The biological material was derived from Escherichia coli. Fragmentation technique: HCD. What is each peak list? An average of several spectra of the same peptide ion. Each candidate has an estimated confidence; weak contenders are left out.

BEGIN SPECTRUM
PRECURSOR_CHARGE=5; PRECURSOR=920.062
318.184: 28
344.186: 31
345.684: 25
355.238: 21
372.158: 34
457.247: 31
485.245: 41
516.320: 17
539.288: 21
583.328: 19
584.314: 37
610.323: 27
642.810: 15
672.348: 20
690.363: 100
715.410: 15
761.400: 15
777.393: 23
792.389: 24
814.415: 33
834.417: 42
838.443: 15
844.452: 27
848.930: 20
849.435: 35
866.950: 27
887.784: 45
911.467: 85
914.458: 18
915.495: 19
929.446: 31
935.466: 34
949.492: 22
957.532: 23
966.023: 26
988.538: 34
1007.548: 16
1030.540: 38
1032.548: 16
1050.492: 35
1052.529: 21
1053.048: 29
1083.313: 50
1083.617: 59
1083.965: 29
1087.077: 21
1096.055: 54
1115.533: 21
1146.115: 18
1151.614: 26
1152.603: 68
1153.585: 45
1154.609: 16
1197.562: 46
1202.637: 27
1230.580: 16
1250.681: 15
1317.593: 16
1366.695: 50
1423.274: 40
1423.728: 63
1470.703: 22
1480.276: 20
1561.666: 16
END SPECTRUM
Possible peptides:
1. SREAEHQAFLDWLLETAQAHLVDAIIVAGDVFDTGSPPSYAR | highly likely, 90%
Elemental formula: C206H311N55O65
Share of listed intensity explained: 32%
Cleavages seen: 12 of 41
Marked peaks: y6 = 690.363, y6 2+ = 345.684, y7 = 777.393, y8 = 834.417, y9 = 935.466, y10 = 1050.492, y11 = 1197.562, b11 2+ = 642.810, b13 2+ = 792.389, b14 2+ = 848.930, b22 3+ = 849.435, b23 3+ = 887.784, b24 2+ = 1366.695, b24 3+ = 911.467, y6-H2O = 672.348, int. LET = 344.186